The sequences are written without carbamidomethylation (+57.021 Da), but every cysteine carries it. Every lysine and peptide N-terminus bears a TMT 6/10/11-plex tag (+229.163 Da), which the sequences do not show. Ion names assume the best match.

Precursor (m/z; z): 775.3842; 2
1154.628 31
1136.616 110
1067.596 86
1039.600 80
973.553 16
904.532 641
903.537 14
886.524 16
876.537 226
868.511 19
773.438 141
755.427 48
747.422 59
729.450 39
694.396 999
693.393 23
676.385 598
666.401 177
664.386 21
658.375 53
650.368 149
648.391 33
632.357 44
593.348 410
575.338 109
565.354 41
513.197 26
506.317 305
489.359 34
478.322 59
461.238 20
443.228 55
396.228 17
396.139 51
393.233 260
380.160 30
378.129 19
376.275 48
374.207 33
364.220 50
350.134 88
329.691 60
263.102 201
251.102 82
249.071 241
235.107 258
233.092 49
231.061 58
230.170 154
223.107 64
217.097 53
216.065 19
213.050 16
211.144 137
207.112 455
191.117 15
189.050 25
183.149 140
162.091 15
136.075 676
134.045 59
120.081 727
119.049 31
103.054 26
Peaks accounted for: 694.40 b4 | 120.08 imm F | 136.08 imm Y | 904.53 b6 | 676.39 b4-18 | 207.11 internal SF-28 | 593.35 b3 | 506.32 b2 | 393.23 b1 | 235.11 internal SF | 249.07 y2 | 876.54 a6 | 263.10 internal FD | 666.40 a4 | 230.17 tag ion | 773.44 b5-18 | 183.15 internal PL-28 | 211.14 internal PL | 1136.62 b8-18 | 575.34 b3-18 | 350.13 internal SFD | 1067.60 b7 | 251.10 internal YS | 1039.60 a7 | 223.11 internal YS-28 | 478.32 a2 | 134.05 y1 | 231.06 y2-18 | 217.10 internal SF-18 | 396.14 y3 | 233.09 internal YS-18 | 565.35 a3 | 374.21 internal PLY | 1154.63 b8 | 513.20 internal YSFD | 461.24 internal PLYS | 378.13 y3-18 | 886.52 b6-18
Proposed peptide: YLSTPLYSFDD
Posterior probability: 99%
Mods: only the fixed ones
Elemental formula: C70[13C]4H105N12[15N]O23
Precursor mass error: -0.8 ppm
Explained intensity: 89%
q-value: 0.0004
Measured neutral mass: 1548.754 Da
Residues whose order the peaks leave open: P5-L6

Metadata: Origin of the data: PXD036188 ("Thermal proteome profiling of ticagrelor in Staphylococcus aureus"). The sample analysed here came from Staphylococcus aureus. The sample: tmt mix: ticagrelor doses and temperatures (2D thermal proteome profiling). The protein sample was treated with trypsin for digestion. The instrument in this experiment was Q Exactive.